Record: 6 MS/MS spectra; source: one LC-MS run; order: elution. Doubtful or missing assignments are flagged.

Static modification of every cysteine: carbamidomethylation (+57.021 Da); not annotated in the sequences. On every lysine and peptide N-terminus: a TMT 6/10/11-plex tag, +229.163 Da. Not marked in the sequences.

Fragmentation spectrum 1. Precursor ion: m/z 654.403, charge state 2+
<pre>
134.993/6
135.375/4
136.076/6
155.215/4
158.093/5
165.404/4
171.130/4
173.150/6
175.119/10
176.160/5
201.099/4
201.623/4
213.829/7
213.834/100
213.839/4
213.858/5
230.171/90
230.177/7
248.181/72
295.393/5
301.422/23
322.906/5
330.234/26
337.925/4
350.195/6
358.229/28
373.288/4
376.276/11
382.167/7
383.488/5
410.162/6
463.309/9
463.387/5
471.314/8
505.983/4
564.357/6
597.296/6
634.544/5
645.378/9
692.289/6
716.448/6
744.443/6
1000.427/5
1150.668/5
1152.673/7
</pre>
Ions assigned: 376.28 [y1 +K] | 463.31 [y2 +S] | 564.36 [y3 +T] | 358.23 [b1 +Q] | 471.31 [b2 +L] | 645.38 [b4 +SS] | 744.44 [b5 +V] | 330.23 [a1] | 716.45 [a5] | 230.17 [intact tag]
Peptide candidates:
- QLSSVTSK, probability 90%
Formula: C51[13C]8H104N12[15N]2O18
Calculated monoisotopic mass: 1306.7862 Da
Intensity explained: 35%
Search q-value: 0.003
Protein match: Lysosomal cobalamin transporter ABCD4 (Abcd4, O89016)

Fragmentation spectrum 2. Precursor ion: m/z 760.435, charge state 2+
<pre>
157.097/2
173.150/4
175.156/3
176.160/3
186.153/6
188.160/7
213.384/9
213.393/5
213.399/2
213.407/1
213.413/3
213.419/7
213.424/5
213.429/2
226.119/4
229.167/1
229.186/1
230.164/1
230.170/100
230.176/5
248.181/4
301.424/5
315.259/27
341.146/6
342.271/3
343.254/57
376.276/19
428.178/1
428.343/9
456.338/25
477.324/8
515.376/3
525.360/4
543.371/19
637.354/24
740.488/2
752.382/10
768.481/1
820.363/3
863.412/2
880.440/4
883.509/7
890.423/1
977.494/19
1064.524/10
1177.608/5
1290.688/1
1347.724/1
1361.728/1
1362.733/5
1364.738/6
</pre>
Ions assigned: no ion series assigned
Peptide candidates: no confident match

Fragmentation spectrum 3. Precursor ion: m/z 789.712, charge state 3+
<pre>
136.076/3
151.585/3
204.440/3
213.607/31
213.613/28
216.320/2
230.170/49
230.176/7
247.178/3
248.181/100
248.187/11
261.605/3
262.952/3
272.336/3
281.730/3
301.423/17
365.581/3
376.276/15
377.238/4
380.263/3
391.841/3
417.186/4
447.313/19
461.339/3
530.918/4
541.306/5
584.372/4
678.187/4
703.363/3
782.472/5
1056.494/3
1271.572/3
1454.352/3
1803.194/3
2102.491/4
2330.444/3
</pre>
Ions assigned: no ion series assigned
Peptide candidates: unknown

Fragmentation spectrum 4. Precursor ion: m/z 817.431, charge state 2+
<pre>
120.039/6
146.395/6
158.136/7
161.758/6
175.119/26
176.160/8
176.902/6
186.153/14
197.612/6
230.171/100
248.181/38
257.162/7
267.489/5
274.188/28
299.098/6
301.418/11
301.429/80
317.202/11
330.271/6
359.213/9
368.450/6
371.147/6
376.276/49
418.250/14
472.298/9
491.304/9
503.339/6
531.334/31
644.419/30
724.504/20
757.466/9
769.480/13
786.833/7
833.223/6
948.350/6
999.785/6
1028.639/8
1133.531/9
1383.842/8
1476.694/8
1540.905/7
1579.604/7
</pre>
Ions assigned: no ion series assigned
Peptide candidates: no reliable match

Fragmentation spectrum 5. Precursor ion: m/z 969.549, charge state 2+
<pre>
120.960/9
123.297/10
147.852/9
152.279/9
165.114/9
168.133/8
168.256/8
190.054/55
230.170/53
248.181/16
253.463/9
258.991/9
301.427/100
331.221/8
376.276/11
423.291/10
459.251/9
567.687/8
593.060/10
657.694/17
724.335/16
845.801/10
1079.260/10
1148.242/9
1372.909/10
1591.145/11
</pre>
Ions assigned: no ion series assigned
Peptide candidates: no reliable match

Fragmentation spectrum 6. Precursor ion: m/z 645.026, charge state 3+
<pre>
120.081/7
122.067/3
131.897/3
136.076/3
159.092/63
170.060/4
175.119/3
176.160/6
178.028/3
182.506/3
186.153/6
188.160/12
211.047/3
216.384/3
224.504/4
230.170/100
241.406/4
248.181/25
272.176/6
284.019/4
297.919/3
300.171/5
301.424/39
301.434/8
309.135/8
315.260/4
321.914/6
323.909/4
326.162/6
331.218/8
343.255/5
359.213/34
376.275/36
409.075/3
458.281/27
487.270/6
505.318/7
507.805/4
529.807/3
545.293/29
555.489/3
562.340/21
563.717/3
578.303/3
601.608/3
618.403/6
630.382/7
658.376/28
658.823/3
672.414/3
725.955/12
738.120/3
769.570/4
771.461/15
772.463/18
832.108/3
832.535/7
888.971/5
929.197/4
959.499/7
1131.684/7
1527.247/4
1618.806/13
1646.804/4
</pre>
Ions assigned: 376.28 [y1 +K] | 505.32 [y2 +E] | 562.34 [y3 +G] | 359.21 [b1 +E] | 545.29 [b2 +W] | 658.38 [b3 +L] | 771.46 [b4 +I] | 959.50 [y6-NH3] | 331.22 [a1] | 630.38 [a3] | 159.09 [W immonium] | 230.17 [intact tag]
Peptide candidates:
- EWLIWREEGEK, probability 95%
Formula: C84[13C]8H139N19[15N]2O24
Calculated monoisotopic mass: 1932.0511 Da
Intensity explained: 51%
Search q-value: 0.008
Protein match: Protein TANC2 (Tanc2, A2A690)

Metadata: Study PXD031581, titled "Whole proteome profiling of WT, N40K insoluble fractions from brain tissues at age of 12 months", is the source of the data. Sample source (organism): Mus musculus. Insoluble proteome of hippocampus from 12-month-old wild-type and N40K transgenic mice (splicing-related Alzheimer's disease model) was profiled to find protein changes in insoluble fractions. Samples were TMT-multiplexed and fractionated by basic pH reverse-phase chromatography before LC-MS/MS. Experimental condition: run type: fraction series; material: hippocampus; time: 12 months of age; extract: RIPA-insoluble fraction (8 M urea, 2% SDS); tmt mix: wild type and N40K transgenic; fraction: 15. The proteins were cleaved with trypsin. MS instrument: Q Exactive HF | fragmentation: HCD.